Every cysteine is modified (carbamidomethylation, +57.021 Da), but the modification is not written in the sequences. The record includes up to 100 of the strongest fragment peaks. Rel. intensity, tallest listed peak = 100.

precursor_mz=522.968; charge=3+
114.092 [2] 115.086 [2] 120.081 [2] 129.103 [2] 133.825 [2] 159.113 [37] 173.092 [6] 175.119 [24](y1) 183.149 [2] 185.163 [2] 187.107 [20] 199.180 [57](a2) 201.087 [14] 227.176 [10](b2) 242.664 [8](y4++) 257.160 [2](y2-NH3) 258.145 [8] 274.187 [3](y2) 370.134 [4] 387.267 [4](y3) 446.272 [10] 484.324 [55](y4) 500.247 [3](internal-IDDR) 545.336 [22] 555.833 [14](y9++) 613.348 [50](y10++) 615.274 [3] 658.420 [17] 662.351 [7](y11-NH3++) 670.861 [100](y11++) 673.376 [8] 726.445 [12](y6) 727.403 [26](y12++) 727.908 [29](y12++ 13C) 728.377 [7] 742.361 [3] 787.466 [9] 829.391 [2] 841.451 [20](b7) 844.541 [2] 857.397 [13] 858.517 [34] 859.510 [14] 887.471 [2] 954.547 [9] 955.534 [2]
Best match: LIDDRIDLEPIVR
ID confidence: 0.99
Modifications: none; Chemical formula: C69H119N19O22; Theoretical neutral mass: 1565.8777 Da; Matched intensity: 62%; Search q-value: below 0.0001

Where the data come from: The analysed material came from Amycolatopsis mediterranei S699. Enzymatic digestion was performed using trypsin. MS used: Q Exactive.